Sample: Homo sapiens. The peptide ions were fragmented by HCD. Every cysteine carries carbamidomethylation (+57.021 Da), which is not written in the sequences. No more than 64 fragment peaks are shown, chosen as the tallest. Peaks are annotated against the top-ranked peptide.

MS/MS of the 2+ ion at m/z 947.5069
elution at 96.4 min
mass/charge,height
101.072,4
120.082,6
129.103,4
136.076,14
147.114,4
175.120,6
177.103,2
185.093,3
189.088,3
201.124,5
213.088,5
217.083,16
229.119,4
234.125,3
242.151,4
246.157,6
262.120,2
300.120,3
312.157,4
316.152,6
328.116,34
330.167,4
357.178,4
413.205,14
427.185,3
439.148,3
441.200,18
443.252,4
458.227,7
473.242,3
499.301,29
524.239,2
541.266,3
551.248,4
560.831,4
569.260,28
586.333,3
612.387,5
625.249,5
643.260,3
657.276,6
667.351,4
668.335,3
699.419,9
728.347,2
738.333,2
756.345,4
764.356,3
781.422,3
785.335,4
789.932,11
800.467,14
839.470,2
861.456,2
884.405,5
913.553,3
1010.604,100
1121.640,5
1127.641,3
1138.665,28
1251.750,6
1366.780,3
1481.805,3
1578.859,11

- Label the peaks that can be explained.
  175.120 -> y1, 246.157 -> y2, 499.301 -> y5, 612.387 -> y6, 699.419 -> y7, 800.467 -> y8, 913.553 -> y9, 1010.604 -> y10, 1138.665 -> y11, 1251.750 -> y12, 1366.780 -> y13, 1481.805 -> y14, 1578.859 -> y15, 789.932 -> y15 2+, 839.470 -> y16 2+, 217.083 -> b2, 316.152 -> b3, 413.205 -> b4, 643.260 -> b6, 756.345 -> b7, 884.405 -> b8, 1121.640 -> y11-NH3, 560.831 -> y11-H2O 2+, 781.422 -> y15-NH3 2+, 625.249 -> b6-H2O, 738.333 -> b7-H2O, 189.088 -> a2, 728.347 -> a7, 185.093 -> internal PD-CO, 201.124 -> internal SL, 213.088 -> internal PD, 229.119 -> internal DI, 242.151 -> internal IQ, 312.157 -> internal DVP, 328.116 -> internal PDD, 357.178 -> internal DIQ, 427.185 -> internal DVPD, 441.200 -> internal PDDI, 569.260 -> internal PDDIQ, 101.072 -> imm Q

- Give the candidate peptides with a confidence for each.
  TDVPDDIQPITSLPGVAR
Probability: 99%

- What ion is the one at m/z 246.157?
  m/z 246.157 is assigned as y2, that is, the last 2 residues (AR), charge 1+.

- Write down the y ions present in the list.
  y1, y2, y5, y6, y7, y8, y9, y10, y11, y12, y13, y14, y15 and y16.

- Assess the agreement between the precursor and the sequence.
  The m/z should be 947.4995 in theory, so the error is +7.9 ppm.